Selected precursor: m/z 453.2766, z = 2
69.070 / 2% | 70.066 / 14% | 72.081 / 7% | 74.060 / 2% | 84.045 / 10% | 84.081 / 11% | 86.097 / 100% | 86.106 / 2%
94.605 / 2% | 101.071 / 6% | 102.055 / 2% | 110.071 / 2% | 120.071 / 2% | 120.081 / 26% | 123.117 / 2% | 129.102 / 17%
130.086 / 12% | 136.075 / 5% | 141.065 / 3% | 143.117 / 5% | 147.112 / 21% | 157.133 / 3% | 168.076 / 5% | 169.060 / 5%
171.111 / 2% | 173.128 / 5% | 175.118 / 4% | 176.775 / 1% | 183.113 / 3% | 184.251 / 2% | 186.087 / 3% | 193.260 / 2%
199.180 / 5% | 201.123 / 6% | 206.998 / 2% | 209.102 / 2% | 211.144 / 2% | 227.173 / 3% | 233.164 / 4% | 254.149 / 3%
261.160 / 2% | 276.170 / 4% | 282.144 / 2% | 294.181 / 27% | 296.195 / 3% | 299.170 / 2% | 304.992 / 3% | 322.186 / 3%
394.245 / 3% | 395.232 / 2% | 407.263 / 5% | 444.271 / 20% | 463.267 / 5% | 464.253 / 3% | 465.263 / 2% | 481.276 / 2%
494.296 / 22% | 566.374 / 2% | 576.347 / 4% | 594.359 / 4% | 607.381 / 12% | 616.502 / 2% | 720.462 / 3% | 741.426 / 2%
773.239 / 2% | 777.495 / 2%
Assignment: QGLLSIFK (confidence 0.99)
Theoretical neutral mass: 904.5382 Da
Mass error: +0.5 ppm
Explained intensity: 79%
Backbone bonds with an ion: 6 of 7
Observed mass: 904.539 Da
Peaks accounted for:
84.045 Q-NH3 immonium
84.081 K-NH3 immonium
86.097 L/I immonium
101.071 a1
120.081 F immonium
129.102 y1-H2O
130.086 y1-NH3
143.117 internal GL-CO
147.112 y1
168.076 b2-H2O
169.060 b2-NH3
171.111 internal GL
173.128 internal LS-CO
183.113 internal LS-H2O
186.087 b2
199.180 internal LL-CO
201.123 internal LS
227.173 internal LL
233.164 internal IF-CO
261.160 internal IF
276.170 y2-H2O
282.144 b3-NH3
294.181 y2
299.170 b3
394.245 b4-H2O
395.232 b4-NH3
407.263 y3
444.271 precursor-H2O(2+)
481.276 b5-H2O
494.296 y4
594.359 b6-H2O
607.381 y5
720.462 y6
741.426 b7-H2O

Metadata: Digested with trypsin. Instrument = Q Exactive HF-X; fragmentation = HCD.